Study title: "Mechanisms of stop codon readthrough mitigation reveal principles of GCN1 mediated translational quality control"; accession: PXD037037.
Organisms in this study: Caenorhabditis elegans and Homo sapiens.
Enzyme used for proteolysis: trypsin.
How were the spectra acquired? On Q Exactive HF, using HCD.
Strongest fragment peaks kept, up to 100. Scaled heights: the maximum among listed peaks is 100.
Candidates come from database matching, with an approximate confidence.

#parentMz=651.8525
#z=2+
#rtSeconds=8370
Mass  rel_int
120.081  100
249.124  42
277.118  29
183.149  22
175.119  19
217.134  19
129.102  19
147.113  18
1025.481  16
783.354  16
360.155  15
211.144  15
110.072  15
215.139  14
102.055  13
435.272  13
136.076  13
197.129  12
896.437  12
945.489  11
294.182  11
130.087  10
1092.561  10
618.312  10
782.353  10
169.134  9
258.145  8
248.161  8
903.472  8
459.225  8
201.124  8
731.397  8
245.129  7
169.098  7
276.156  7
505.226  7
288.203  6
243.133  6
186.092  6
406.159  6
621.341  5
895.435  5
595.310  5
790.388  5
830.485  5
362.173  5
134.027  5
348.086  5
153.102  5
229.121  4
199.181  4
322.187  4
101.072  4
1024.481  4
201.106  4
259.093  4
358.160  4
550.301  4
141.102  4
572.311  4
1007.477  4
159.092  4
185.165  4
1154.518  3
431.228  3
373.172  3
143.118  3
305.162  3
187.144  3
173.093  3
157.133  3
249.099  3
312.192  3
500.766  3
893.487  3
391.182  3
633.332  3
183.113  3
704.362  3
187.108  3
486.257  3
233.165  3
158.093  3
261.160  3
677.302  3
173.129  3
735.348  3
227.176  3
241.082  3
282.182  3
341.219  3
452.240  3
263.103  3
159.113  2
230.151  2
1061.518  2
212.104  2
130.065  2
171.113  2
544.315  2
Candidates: {"LPFDVILNDEK": 0.99}
Precursor error: +2.9 ppm; Intensity explained: 38%; Bonds covered: 9 of 10; Organism: Caenorhabditis elegans
Labelled peaks:
imm(E)	102.055
imm(F)	120.081
y1-H2O	129.102
y1-NH3	130.087
y1	147.113
a2	183.149
b2	211.144
y2-H2O	258.145
y2	276.156
internal ILN	341.219
internal PFD	360.155
internal FDV	362.173
y3-H2O	373.172
y3	391.182
internal PFDV	459.225
y4	505.226
a5	544.315
b5	572.311
y10²⁺	595.310
y5	618.312
y6	731.397
y8	945.489
y9	1092.561